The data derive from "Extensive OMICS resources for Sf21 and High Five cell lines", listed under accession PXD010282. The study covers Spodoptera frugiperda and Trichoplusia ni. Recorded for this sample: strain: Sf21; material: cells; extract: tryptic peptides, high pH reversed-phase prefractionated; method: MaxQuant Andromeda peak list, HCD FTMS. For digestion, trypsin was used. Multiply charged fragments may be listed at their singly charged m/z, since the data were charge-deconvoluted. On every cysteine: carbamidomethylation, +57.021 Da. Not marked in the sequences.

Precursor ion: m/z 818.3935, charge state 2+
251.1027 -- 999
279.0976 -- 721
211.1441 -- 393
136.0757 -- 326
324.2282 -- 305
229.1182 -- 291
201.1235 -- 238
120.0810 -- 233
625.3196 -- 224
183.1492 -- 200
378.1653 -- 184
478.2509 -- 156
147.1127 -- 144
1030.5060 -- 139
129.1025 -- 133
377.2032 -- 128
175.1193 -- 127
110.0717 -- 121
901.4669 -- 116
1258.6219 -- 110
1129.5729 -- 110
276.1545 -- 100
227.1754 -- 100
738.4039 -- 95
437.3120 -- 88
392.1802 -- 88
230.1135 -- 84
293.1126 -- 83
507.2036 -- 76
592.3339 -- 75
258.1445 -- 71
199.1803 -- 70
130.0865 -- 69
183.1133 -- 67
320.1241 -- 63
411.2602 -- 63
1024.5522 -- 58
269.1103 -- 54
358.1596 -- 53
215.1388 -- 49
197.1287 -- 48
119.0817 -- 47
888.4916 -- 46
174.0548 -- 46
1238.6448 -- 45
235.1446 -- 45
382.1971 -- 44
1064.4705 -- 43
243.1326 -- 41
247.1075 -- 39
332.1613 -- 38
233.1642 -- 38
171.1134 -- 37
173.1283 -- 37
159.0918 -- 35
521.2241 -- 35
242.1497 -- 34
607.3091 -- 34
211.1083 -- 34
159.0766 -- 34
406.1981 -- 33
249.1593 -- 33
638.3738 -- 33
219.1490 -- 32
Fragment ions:
y1 +K 147.1127
y2 +E 276.1545
y3 +T 377.2032
y4 +T 478.2509
y5 +F 625.3196
y6 +I 738.4039
y7 +Y 901.4669
y8 +E 1030.5060
y9 +V 1129.5729
y10 +E 1258.6219
b2 +DY 279.0976
b3 +V 378.1653
b4 +E 507.2036
y1-H2O 129.1025
y1-NH3 130.0865
y2-H2O 258.1445
y5-H2O 607.3091
a2 251.1027
internal VE-CO 201.1235
internal VE-H2O 211.1083
internal VE 229.1182
internal EY 293.1126
internal EVE 358.1596
internal YVE 392.1802
internal EYI 406.1981
internal EVEY 521.2241
imm(F) 120.0810
imm(Y) 136.0757
Possible identities: {"DYVEVEYIFTTEK": "near certain"}
Modified residues: none
Formula: C76H110N14O26
Bond coverage: 11 of 12
Protein match: SFRICE_014130 (LOC118280960, A0A2H1WE80)
Location: 57-69
Protein's organism: Spodoptera frugiperda